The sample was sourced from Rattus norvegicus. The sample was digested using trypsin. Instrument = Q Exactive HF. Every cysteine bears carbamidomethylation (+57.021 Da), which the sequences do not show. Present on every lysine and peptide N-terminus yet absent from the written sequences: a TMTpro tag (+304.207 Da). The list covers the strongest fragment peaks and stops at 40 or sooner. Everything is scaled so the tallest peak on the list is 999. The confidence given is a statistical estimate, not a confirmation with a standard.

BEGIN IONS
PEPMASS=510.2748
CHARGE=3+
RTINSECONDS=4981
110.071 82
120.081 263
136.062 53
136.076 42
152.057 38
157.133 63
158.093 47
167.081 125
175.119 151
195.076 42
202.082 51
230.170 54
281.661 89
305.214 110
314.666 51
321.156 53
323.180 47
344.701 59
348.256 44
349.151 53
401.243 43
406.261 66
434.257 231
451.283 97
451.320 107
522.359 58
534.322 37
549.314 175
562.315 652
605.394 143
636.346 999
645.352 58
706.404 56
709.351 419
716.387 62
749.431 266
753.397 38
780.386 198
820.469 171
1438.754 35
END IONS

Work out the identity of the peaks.
175.119: y1, 549.314: y5, 636.346: y6, 749.431: y7, 820.469: y8, 434.257: b1, 562.315: b2, 709.351: b3, 780.386: b4, 158.093: y1-NH3, 645.352: b3-CH4SO, 716.387: b4-CH4SO, 406.261: a1, 534.322: a2, 202.082: internal SGG, 349.151: internal SGGF, 120.081: imm. F, 305.214: whole tag

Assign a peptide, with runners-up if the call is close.
1) EQM(ox)AISGGFIR | 99%

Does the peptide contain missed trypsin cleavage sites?
The peptide contains none.

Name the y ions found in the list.
y1, y5, y6, y7 and y8.

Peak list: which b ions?
b1, b2, b3 and b4.

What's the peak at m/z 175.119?
m/z 175.119 is y1: the last residue (R), charge 1+.